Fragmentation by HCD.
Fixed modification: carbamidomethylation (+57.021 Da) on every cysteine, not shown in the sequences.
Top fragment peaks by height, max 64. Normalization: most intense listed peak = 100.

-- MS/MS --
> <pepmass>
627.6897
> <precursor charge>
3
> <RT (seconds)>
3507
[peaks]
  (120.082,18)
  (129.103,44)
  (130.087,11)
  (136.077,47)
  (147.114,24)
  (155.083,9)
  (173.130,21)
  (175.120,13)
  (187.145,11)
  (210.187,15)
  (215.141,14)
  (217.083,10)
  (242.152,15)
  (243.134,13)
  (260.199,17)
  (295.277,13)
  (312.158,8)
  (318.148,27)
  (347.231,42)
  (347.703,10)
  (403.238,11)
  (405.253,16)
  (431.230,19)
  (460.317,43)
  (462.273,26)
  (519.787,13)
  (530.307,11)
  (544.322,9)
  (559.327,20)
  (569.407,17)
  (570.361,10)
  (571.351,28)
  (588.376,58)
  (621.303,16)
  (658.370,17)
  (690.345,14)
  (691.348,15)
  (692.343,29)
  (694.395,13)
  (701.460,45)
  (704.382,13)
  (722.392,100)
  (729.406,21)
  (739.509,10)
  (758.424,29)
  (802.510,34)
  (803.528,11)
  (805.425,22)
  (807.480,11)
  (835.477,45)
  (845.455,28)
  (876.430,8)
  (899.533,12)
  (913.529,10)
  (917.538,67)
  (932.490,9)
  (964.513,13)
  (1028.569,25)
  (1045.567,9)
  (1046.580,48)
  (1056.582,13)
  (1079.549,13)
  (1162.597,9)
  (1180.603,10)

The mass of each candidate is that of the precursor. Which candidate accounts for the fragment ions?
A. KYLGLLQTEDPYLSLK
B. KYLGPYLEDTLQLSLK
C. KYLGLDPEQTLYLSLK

Option B, KYLGPYLEDTLQLSLK. b and y ions matched: 9 for A, 17 for B and 6 for C.

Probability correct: 0.99
Fragment assignments: 129.103 is y1-H2O+; 130.087 is y1-NH3+; 136.077 is imm(Y); 147.114 is y1+; 155.083 is internal-GP; 187.145 is internal-TL-CO; 215.141 is internal-TL; 217.083 is internal-DT; 242.152 is internal-LQ; 243.134 is internal-LE; 260.199 is y2+; 318.148 is internal-GPY; 347.231 is y3+; 405.253 is b3+; 431.230 is internal-YLGP; 460.317 is y4+; 462.273 is b4+; 559.327 is b5+; 570.361 is y5-H2O+; 571.351 is y5-NH3+; 588.376 is y5+; 694.395 is a6+; 701.460 is y6+; 704.382 is b6-H2O+; 722.392 is b6+; 802.510 is y7+; 807.480 is a7+; 835.477 is b7+; 899.533 is y8-H2O+; 917.538 is y8+; 964.513 is b8+; 1028.569 is y9-H2O+; 1046.580 is y9+; 1079.549 is b9+; 1162.597 is b10-H2O+; 1180.603 is b10+